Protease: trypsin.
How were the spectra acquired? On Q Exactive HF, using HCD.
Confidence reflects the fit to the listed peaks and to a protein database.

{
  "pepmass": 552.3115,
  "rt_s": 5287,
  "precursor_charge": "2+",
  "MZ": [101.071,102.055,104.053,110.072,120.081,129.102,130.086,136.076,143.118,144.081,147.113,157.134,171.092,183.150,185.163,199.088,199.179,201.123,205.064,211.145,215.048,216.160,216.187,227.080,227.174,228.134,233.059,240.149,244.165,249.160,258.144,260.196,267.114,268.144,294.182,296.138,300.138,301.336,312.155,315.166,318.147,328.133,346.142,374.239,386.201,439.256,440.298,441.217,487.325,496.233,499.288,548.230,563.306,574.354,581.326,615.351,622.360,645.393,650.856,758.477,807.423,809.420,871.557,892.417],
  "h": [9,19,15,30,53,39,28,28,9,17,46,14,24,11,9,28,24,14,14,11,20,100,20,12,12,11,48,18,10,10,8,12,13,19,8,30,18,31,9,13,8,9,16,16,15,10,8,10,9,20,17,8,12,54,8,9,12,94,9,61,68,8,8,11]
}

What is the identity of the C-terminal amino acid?
K (lysine).

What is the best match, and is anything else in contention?
ECILASLNIK, almost certain, 99%

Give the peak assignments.
mz,ion
147.11,y1
260.20,y2
374.24,y3
487.33,y4
574.35,y5
645.39,y6
758.48,y7
871.56,y8
233.06,b2
346.14,b3
129.10,y1-H2O
130.09,y1-NH3
215.05,b2-H2O
328.13,b3-H2O
441.22,b4-H2O
102.06,a1
205.06,a2
318.15,a3
315.17,SLN internal
386.20,ASLN internal

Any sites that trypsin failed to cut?
Missed cleavages: none.

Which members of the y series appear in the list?
y1, y2, y3, y4, y5, y6, y7 and y8.

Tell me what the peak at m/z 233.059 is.
m/z 233.059 corresponds to b2, i.e. the first 2 residues (EC), charge 1+.

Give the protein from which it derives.
Calcium-activated potassium channel subunit alpha-1 (Kcnma1, Q08460), residues 888 to 897.